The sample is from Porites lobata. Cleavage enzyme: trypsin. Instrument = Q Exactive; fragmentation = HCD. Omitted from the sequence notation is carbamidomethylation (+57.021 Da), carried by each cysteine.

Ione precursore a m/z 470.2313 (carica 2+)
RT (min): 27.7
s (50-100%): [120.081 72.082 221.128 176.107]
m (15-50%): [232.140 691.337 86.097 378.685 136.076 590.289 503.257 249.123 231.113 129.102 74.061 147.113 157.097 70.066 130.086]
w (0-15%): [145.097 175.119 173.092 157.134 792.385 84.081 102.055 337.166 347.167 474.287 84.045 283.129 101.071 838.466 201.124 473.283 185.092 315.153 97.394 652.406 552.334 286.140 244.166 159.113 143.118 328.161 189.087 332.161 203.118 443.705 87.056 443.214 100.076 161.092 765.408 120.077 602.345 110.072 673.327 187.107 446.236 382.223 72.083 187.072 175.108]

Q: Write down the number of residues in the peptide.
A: 9 residues long.

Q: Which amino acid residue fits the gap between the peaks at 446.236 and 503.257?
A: The residue mass of glycine (G) is 57.021, which matches the gap of 57.021.

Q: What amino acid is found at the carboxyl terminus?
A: R, that is, arginine.

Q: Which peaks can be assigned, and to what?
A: 175.119 (y_1 +R); 232.140 (y_2 +G); 347.167 (y_3 +D); 446.236 (y_4 +V); 503.257 (y_5 +G); 590.289 (y_6 +S); 691.337 (y_7 +T); 792.385 (y_8 +T); 249.123 (b_2 +FT); 673.327 (y_7-H2O); 337.166 (y_7-H2O 2+); 231.113 (b_2-H2O); 332.161 (b_3-H2O); 221.128 (a_2); 129.102 (internal-GV-CO); 157.097 (internal-GV); 161.092 (internal-TS-CO); 189.087 (internal-TS); 72.082 (V immonium); 74.061 (T immonium); 120.081 (F immonium)

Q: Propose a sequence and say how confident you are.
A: FTTSGVDGR [0.99]

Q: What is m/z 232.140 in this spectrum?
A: Ion: y_2. m/z: 232.140. Corresponds to the last 2 residues (GR), charge 1+.

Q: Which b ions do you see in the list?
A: b2.

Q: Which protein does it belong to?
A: Actin-related protein 2/3 complex subunit (PLOB_00043418, A0ABN8PHK3), residues 350 to 358.

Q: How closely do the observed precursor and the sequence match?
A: The m/z should be 470.2302 in theory, so the error is +2.4 ppm.